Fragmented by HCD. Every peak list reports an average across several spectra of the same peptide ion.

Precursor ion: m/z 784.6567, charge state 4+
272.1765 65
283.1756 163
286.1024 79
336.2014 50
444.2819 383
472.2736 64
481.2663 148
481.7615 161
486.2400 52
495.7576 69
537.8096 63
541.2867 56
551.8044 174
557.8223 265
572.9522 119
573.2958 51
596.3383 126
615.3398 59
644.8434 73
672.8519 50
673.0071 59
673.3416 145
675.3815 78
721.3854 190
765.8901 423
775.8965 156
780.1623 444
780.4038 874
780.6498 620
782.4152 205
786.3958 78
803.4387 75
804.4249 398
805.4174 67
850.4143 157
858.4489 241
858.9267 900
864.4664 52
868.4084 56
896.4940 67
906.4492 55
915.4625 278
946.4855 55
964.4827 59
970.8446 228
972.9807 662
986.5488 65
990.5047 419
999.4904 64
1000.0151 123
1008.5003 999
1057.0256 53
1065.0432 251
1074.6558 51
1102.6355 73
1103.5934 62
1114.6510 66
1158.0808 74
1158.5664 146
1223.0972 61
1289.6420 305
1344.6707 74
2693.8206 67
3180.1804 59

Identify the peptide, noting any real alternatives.
QPPGKALEWLADIWWDDKKHYNPSLK
Estimated probability: 99%

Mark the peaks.
y4 (444.2819), y6 (721.3854), y7 (858.4489), y8 (986.5488), y9 (1114.6510), y9++ (557.8223), y10++ (615.3398), y11 (1344.6707), y11++ (672.8519), y12++ (765.8901), y13++ (858.9267), y13+++ (572.9522), y14++ (915.4625), y15++ (972.9807), y16++ (1008.5003), y17++ (1065.0432), y18++ (1158.0808), y24+++ (970.8446), b11++ (596.3383), b14++ (803.4387), b21++ (1289.6420), y5-NH3 (541.2867), y13-NH3++ (850.4143), y14-H2O++ (906.4492), y15-NH3++ (964.4827), y16-H2O++ (999.4904), y16-NH3++ (1000.0151), b7-NH3 (675.3815), b8-NH3 (804.4249), b9-NH3 (990.5047), b9-NH3++ (495.7576), b10-H2O (1102.6355), b10-NH3 (1103.5934), b10-H2O++ (551.8044), b12-H2O++ (644.8434), p-H2O++++ (780.1623), p-NH3++++ (780.4038), int. PGK (283.1756), int. WLAD (486.2400), y13+++ iso1 (573.2958), p-NH3++++ iso1 (780.6498), b8-NH3 iso1 (805.4174), y18++ iso1 (1158.5664)

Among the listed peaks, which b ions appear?
b11, b14 and b21.

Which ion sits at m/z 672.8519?
Ion: y11++. m/z: 672.8519. Corresponds to the last 11 residues (DDKKHYNPSLK), charge 2+.

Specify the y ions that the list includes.
y4, y6, y7, y8, y9, y10, y11, y12, y13, y14, y15, y16, y17, y18 and y24.